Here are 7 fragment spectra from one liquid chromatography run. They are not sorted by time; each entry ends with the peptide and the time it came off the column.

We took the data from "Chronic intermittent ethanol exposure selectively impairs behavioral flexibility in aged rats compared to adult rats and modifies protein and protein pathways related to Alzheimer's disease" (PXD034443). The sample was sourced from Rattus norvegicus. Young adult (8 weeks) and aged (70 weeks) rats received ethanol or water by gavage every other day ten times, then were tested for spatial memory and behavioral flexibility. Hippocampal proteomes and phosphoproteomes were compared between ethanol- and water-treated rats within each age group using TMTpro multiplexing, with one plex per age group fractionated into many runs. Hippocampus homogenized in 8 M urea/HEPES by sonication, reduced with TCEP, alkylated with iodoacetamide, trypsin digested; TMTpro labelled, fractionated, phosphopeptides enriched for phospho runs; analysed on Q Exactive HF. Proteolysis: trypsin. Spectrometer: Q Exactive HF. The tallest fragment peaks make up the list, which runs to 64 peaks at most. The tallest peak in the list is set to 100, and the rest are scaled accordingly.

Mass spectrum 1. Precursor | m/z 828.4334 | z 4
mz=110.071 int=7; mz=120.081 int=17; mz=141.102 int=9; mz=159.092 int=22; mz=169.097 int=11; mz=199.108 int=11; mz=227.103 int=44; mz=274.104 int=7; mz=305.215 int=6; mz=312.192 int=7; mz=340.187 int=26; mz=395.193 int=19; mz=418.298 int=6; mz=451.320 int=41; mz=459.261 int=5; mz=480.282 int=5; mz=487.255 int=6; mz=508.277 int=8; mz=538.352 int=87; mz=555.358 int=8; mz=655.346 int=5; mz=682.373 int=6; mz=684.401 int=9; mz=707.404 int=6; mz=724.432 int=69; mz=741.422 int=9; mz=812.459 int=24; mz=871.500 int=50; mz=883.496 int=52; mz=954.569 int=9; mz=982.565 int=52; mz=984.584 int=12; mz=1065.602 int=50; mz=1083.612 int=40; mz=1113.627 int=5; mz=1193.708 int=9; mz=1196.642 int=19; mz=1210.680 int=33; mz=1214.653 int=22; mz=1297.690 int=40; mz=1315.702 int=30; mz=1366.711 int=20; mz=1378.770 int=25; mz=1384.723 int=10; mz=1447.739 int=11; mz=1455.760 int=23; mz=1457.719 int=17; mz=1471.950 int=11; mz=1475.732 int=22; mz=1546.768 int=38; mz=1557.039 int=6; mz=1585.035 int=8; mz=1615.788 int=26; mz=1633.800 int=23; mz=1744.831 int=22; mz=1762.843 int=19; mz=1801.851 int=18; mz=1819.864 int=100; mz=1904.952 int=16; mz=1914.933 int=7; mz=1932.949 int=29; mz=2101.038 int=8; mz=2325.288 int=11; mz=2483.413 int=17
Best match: [TMTpro]-LHEGAAVTMTC[Carbamidomethyl]ASEGLPAPEIFWSK[TMTpro]
Reliability: 0.99
Ions assigned: 451.320 -> y1, 538.352 -> y2, 724.432 -> y3, 871.500 -> y4, 984.584 -> y5, 1113.627 -> y6, 1210.680 -> y7, 1378.770 -> y9, 418.298 -> b1, 555.358 -> b2, 684.401 -> b3, 741.422 -> b4, 812.459 -> b5, 883.496 -> b6, 982.565 -> b7, 1083.612 -> b8, 1214.653 -> b9, 1315.702 -> b10, 1475.732 -> b11, 1546.768 -> b12, 1633.800 -> b13, 1762.843 -> b14, 1819.864 -> b15, 1932.949 -> b16, 2101.038 -> b18, 707.404 -> y3-NH3, 1065.602 -> b8-H2O, 1196.642 -> b9-H2O, 1297.690 -> b10-H2O, 1457.719 -> b11-H2O, 1615.788 -> b13-H2O, 1744.831 -> b14-H2O, 1801.851 -> b15-H2O, 1914.933 -> b16-H2O, 954.569 -> a7, 1447.739 -> a11, 1904.952 -> a16, 141.102 -> PA-CO internal, 169.097 -> PA internal, 199.108 -> PE-CO internal, 227.103 -> PE internal, 274.104 -> SEG internal, 340.187 -> PEI internal, 395.193 -> PAPE internal, 487.255 -> PEIF internal, 508.277 -> PAPEI internal, 655.346 -> PAPEIF internal, 110.071 -> H immonium, 120.081 -> F immonium, 159.092 -> W immonium, 305.215 -> tag ion
Recorded at 87.1 min

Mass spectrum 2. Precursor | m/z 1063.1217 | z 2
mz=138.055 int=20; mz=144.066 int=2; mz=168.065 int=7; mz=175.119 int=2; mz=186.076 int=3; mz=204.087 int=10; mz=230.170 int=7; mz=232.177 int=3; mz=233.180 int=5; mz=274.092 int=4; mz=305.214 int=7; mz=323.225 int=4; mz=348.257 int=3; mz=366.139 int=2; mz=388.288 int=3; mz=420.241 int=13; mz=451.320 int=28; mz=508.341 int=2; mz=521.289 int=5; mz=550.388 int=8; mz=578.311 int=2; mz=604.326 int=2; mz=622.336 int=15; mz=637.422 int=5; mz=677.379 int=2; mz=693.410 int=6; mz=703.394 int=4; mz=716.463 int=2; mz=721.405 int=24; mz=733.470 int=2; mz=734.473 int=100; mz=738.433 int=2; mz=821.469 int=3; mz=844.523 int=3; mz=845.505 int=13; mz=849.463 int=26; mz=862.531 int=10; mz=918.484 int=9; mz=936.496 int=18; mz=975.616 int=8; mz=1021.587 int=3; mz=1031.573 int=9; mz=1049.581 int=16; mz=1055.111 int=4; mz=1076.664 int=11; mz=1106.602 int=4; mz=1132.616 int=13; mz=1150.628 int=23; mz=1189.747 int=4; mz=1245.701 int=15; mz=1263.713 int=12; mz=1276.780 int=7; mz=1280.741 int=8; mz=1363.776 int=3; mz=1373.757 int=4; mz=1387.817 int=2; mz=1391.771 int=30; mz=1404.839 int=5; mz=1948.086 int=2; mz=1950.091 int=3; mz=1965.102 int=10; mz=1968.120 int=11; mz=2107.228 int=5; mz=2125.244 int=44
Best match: [TMTpro]-DTTVQSLTLQPSVK[TMTpro]
Reliability: 0.99
Ions assigned: 451.320 -> y1, 550.388 -> y2, 637.422 -> y3, 734.473 -> y4, 862.531 -> y5, 975.616 -> y6, 1076.664 -> y7, 1189.747 -> y8, 1276.780 -> y9, 1404.839 -> y10, 420.241 -> b1, 521.289 -> b2, 622.336 -> b3, 721.405 -> b4, 849.463 -> b5, 936.496 -> b6, 1049.581 -> b7, 1150.628 -> b8, 1263.713 -> b9, 1391.771 -> b10, 716.463 -> y4-H2O, 844.523 -> y5-H2O, 845.505 -> y5-NH3, 1387.817 -> y10-NH3, 604.326 -> b3-H2O, 703.394 -> b4-H2O, 918.484 -> b6-H2O, 1031.573 -> b7-H2O, 1132.616 -> b8-H2O, 1245.701 -> b9-H2O, 1373.757 -> b10-H2O, 693.410 -> a4, 821.469 -> a5, 1021.587 -> a7, 1363.776 -> a10, 2125.244 -> prec, 305.214 -> tag ion
Recorded at 69.4 min

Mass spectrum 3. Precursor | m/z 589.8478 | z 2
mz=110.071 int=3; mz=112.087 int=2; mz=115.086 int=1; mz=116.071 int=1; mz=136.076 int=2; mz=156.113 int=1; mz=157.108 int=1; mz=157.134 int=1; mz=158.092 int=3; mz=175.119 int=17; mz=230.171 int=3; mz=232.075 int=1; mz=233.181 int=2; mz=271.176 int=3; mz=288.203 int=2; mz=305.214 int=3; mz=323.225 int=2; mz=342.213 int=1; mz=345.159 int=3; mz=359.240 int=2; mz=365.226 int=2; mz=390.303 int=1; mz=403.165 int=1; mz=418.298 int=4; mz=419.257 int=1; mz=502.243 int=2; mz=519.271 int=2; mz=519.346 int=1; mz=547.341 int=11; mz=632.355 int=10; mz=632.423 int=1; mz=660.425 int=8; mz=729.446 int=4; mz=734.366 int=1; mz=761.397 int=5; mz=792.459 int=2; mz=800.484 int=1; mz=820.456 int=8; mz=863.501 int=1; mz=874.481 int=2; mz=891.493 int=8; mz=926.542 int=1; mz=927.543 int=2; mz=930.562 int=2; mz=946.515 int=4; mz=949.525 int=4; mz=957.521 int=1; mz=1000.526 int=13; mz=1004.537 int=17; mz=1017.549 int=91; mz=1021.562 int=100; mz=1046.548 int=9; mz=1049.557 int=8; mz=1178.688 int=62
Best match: [TMTpro]-LEIC[Carbamidomethyl]ALR
Reliability: 0.90
Close rivals: [TMTpro]-LELC[Carbamidomethyl]ALR - 0.05
I/L variants: identical fragment masses.
Ions assigned (top candidate): 175.119 -> y1, 288.203 -> y2, 359.240 -> y3, 519.271 -> y4, 632.355 -> y5, 761.397 -> y6, 418.298 -> b1, 547.341 -> b2, 660.425 -> b3, 820.456 -> b4, 891.493 -> b5, 157.108 -> y1-H2O, 158.092 -> y1-NH3, 271.176 -> y2-NH3, 342.213 -> y3-NH3, 502.243 -> y4-NH3, 390.303 -> a1, 519.346 -> a2, 792.459 -> a4, 863.501 -> a5, 1178.688 -> prec, 345.159 -> IC[Carbamidomethyl]A internal, 403.165 -> EIC[Carbamidomethyl] internal, 112.087 -> R-NH3 immonium, 305.214 -> tag ion
Recorded at 63.4 min

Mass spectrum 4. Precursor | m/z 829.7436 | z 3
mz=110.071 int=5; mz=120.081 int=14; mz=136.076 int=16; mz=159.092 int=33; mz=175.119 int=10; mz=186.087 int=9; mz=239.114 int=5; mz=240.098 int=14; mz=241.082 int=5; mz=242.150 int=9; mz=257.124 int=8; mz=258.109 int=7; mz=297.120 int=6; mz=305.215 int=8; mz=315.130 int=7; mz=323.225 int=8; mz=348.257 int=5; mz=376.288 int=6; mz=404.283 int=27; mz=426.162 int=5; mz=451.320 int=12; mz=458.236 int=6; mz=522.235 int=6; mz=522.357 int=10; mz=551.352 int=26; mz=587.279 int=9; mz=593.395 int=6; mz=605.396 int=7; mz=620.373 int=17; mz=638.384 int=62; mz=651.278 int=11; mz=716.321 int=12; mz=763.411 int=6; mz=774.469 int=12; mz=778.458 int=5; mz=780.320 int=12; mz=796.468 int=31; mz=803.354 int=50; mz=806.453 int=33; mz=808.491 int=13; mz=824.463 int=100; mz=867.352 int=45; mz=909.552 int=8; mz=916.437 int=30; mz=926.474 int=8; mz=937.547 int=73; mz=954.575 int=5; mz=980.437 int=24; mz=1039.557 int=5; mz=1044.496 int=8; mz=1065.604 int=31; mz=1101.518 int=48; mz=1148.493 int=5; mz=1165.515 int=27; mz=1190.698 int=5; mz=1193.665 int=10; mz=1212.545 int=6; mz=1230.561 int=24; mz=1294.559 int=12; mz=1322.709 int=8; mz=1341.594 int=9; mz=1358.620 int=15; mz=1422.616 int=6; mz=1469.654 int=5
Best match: [TMTpro]-VFSWLQQEGQLSEEEM[Oxidation]AR
Reliability: 0.99
Ions assigned: 175.119 -> y1, 522.235 -> y4, 651.278 -> y5, 780.320 -> y6, 867.352 -> y7, 980.437 -> y8, 1165.515 -> y10, 1294.559 -> y11, 1422.616 -> y12, 404.283 -> b1, 551.352 -> b2, 638.384 -> b3, 824.463 -> b4, 937.547 -> b5, 1065.604 -> b6, 1193.665 -> b7, 1322.709 -> b8, 458.236 -> y4-CH4SO, 587.279 -> y5-CH4SO, 716.321 -> y6-CH4SO, 803.354 -> y7-CH4SO, 916.437 -> y8-CH4SO, 1044.496 -> y9-CH4SO, 1101.518 -> y10-CH4SO, 1148.493 -> y10-NH3, 1230.561 -> y11-CH4SO, 1358.620 -> y12-CH4SO, 620.373 -> b3-H2O, 806.453 -> b4-H2O, 376.288 -> a1, 796.468 -> a4, 909.552 -> a5, 186.087 -> GQ internal, 240.098 -> QE-H2O internal, 242.150 -> LQ internal, 257.124 -> QQ internal, 258.109 -> QE internal, 297.120 -> QEG-H2O internal, 315.130 -> QEG internal, 120.081 -> F immonium, 159.092 -> W immonium, 305.215 -> tag ion
Recorded at 89.4 min

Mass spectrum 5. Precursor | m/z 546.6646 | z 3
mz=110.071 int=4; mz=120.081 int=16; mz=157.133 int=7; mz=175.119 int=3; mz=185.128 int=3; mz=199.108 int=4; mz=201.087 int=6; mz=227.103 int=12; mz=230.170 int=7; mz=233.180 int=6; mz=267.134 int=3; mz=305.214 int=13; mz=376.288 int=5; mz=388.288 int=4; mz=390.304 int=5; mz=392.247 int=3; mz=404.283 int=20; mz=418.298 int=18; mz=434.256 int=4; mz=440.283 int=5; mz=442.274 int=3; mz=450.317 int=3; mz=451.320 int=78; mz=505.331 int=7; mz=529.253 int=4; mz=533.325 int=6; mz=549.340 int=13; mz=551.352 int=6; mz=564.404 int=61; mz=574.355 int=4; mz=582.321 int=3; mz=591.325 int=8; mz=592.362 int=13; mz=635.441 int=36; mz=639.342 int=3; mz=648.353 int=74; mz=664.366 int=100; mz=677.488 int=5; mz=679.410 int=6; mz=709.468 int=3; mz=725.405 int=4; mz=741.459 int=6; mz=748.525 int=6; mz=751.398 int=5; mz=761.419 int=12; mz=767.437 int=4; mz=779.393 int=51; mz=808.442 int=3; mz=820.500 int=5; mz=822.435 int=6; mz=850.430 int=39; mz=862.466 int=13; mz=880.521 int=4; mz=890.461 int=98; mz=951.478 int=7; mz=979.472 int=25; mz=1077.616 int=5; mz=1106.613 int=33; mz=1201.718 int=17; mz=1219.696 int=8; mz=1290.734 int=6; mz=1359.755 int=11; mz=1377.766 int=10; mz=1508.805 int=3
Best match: [TMTpro]-IMDPEIALK[TMTpro]
Reliability: 0.99
Ions assigned: 451.320 -> y1, 564.404 -> y2, 635.441 -> y3, 748.525 -> y4, 418.298 -> b1, 549.340 -> b2, 664.366 -> b3, 761.419 -> b4, 890.461 -> b5, 390.304 -> a1, 862.466 -> a5, 157.133 -> IA-CO internal, 185.128 -> IA internal, 199.108 -> PE-CO internal, 227.103 -> PE internal, 305.214 -> tag ion
Recorded at 80.8 min

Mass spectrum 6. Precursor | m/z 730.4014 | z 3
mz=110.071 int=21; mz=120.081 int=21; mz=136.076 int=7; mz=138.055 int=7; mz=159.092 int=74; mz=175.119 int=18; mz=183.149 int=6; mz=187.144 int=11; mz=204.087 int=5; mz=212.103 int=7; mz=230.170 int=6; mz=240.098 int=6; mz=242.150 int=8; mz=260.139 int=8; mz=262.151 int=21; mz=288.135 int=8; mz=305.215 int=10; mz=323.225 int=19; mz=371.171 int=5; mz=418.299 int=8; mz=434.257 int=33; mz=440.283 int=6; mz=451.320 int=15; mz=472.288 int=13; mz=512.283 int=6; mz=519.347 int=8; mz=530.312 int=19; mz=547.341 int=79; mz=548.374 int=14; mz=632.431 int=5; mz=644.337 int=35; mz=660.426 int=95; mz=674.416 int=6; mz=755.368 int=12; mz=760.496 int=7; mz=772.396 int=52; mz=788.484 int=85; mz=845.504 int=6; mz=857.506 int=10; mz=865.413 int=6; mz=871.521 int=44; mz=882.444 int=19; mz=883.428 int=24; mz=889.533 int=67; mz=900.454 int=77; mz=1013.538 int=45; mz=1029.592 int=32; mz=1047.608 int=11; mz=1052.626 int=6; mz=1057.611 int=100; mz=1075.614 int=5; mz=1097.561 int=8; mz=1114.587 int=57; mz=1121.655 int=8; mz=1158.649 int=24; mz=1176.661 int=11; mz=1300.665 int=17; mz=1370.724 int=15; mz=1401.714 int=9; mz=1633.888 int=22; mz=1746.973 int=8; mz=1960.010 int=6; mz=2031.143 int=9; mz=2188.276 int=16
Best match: [TMTpro]-EILQTWTIQQDGPISR
Reliability: 0.99
Ions assigned: 175.119 -> y1, 262.151 -> y2, 472.288 -> y4, 644.337 -> y6, 772.396 -> y7, 900.454 -> y8, 1013.538 -> y9, 1114.587 -> y10, 1300.665 -> y11, 1401.714 -> y12, 434.257 -> b1, 547.341 -> b2, 660.426 -> b3, 788.484 -> b4, 889.533 -> b5, 1075.614 -> b6, 1176.661 -> b7, 512.283 -> y5-NH3, 755.368 -> y7-NH3, 882.444 -> y8-H2O, 883.428 -> y8-NH3, 1097.561 -> y10-NH3, 871.521 -> b5-H2O, 1057.611 -> b6-H2O, 1158.649 -> b7-H2O, 519.347 -> a2, 632.431 -> a3, 242.150 -> LQ internal, 260.139 -> TW-CO internal, 288.135 -> TW internal, 159.092 -> W immonium, 305.215 -> tag ion
Recorded at 81.4 min

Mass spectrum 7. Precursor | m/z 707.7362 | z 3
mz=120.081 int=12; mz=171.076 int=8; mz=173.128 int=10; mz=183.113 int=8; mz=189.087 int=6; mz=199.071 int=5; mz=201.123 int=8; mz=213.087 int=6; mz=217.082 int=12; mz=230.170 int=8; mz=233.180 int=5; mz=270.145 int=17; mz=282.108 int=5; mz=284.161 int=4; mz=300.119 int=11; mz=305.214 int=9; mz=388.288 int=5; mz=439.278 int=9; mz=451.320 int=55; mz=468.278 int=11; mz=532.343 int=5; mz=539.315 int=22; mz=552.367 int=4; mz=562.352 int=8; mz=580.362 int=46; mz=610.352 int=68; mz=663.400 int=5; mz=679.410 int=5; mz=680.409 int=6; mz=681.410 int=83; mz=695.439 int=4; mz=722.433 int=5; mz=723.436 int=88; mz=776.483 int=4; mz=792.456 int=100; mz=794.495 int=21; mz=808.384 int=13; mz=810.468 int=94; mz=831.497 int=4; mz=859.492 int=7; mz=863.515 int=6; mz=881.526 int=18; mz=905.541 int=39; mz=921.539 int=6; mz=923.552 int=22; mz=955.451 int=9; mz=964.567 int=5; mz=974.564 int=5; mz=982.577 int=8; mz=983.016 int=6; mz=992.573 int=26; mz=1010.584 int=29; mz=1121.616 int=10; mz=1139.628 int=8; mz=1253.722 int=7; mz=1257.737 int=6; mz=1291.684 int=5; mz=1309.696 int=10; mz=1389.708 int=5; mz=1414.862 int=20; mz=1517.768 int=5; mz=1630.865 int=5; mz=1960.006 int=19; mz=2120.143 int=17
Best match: [TMTpro]-YAALSLSETSLTEK[TMTpro]
Reliability: 0.99
Ions assigned: 451.320 -> y1, 580.362 -> y2, 681.410 -> y3, 794.495 -> y4, 881.526 -> y5, 982.577 -> y6, 468.278 -> b1, 539.315 -> b2, 610.352 -> b3, 723.436 -> b4, 810.468 -> b5, 923.552 -> b6, 1010.584 -> b7, 1139.628 -> b8, 562.352 -> y2-H2O, 663.400 -> y3-H2O, 776.483 -> y4-H2O, 863.515 -> y5-H2O, 964.567 -> y6-H2O, 792.456 -> b5-H2O, 905.541 -> b6-H2O, 992.573 -> b7-H2O, 1121.616 -> b8-H2O, 1309.696 -> b10-H2O, 695.439 -> a4, 171.076 -> TS-H2O internal, 173.128 -> LS-CO internal, 183.113 -> LS-H2O internal, 189.087 -> TS internal, 199.071 -> SE-H2O internal, 201.123 -> LS internal, 217.082 -> SE internal, 305.214 -> tag ion
Recorded at 77.7 min